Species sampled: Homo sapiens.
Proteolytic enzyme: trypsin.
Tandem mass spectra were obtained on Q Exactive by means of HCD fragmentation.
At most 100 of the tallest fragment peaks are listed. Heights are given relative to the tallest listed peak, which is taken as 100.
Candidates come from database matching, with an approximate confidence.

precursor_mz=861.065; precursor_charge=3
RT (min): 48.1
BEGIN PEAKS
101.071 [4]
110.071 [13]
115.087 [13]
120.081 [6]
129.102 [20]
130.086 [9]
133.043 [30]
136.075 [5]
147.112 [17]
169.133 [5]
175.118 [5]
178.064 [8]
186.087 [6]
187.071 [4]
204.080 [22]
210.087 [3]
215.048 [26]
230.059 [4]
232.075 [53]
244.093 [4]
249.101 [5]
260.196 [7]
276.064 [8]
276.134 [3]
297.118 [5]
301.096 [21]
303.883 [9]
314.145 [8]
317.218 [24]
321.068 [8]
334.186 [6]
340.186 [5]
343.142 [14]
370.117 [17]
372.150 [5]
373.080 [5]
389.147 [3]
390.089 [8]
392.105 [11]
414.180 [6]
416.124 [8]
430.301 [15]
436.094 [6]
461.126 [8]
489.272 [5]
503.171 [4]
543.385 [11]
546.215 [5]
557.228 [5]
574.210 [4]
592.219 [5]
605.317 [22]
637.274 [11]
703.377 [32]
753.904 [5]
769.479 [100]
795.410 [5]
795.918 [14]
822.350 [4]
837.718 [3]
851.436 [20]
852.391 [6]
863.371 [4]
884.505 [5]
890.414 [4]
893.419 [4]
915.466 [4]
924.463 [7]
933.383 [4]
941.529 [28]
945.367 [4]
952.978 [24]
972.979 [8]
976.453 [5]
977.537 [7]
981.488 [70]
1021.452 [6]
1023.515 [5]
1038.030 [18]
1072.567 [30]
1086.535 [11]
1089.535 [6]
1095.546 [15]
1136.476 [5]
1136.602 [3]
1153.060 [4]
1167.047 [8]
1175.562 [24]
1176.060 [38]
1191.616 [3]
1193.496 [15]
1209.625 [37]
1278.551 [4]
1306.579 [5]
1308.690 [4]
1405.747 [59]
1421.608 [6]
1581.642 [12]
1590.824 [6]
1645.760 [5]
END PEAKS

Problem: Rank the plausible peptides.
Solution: AC[+57.0215]C[+57.0215]S[+27.9949]LGGEQGQPVHMGDPELLGIK [0.85]

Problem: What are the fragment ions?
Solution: imm(Q) at 101.071; imm(H) at 110.071; y1-H2O+ at 129.102; y1-NH3+ at 130.086; imm(C(cam)) at 133.043; y1+ at 147.112; internal QG at 186.087; internal GE at 187.071; a2+ at 204.080; b2+ at 232.075; internal GGE at 244.093; y2+ at 260.196; internal C[+57.0215]S[+27.9949] at 276.064; internal QGQ at 314.145; y3+ at 317.218; internal C[+57.0215]C[+57.0215] at 321.068; internal PVH at 334.186; internal PEL at 340.186; internal GGEQ at 372.150; internal C[+57.0215]S[+27.9949]L at 389.147; b3+ at 392.105; y4+ at 430.301; internal C[+57.0215]C[+57.0215]S[+27.9949] at 436.094; y5+ at 543.385; y11++ at 605.317; internal PVHMGD at 637.274; y13++ at 703.377; y7+ at 769.479; y15++ at 795.918; y16-NH3++ at 851.436; y8+ at 884.505; y17-H2O++ at 915.466; y17++ at 924.463; y9+ at 941.529; y18++ at 952.978; y19-NH3++ at 972.979; y19++ at 981.488; y20++ at 1038.030; y10+ at 1072.567; y21-H2O++ at 1086.535; y21++ at 1095.546; y22-NH3++ at 1167.047; y22++ at 1175.562; y22++ M+1 at 1176.060; y11-H2O+ at 1191.616; y11+ at 1209.625; y12+ at 1308.690; y13+ at 1405.747; y15+ at 1590.824

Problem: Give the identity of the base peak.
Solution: Ion y7+ is the peak at m/z 769.479: the last 7 residues (PELLGIK), charge 1+.